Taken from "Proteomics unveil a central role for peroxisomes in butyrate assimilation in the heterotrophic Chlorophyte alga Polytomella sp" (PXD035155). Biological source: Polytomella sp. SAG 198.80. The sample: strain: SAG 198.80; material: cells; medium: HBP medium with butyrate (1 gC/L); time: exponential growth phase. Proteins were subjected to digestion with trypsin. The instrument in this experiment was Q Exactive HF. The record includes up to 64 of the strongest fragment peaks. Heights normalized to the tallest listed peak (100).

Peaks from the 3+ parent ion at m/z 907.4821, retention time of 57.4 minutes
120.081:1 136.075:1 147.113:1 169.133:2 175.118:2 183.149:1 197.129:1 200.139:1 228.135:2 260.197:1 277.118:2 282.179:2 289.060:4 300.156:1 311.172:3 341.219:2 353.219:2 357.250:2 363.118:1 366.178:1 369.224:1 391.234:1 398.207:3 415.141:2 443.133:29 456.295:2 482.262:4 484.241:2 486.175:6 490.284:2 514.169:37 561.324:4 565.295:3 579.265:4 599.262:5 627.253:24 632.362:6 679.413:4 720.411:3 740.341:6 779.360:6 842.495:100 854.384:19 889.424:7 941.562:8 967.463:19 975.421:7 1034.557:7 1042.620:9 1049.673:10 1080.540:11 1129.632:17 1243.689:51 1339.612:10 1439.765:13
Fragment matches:
m/z 842.50: y8
m/z 1243.69: y12
m/z 514.17: b5
m/z 443.13: b4
m/z 627.25: b6
m/z 854.38: b8
m/z 967.46: b9
m/z 1129.63: y11
m/z 1080.54: b10
m/z 1042.62: y10
m/z 941.56: y9
m/z 740.34: b7
m/z 486.18: a5
m/z 632.36: y6
m/z 599.26: a6
m/z 561.32: y5
m/z 289.06: b2
m/z 482.26: internal-PIAAE
m/z 311.17: internal-NPV
m/z 720.41: y14 2+
m/z 490.28: y4
m/z 341.22: internal-ILN
m/z 415.14: a4
m/z 228.14: internal-LN
m/z 484.24: b9 2+
m/z 169.13: internal-PV-CO
m/z 353.22: internal-PIAA
m/z 282.18: internal-PIA
m/z 147.11: y1
m/z 197.13: internal-PV
m/z 260.20: y2
m/z 200.14: internal-LN-CO
Call: HC[Trioxidation]PGAILNIISNPVNSTVPIAAETLK - probable
Molecular formula: C118H198N32O39S | Share of listed intensity explained: 81% | Neutral mass: 2719.424 Da | Order not fixed by the main ion series: H1-C2, P3-G4, S11-N12, P13-V14, P19-I20, E23-T24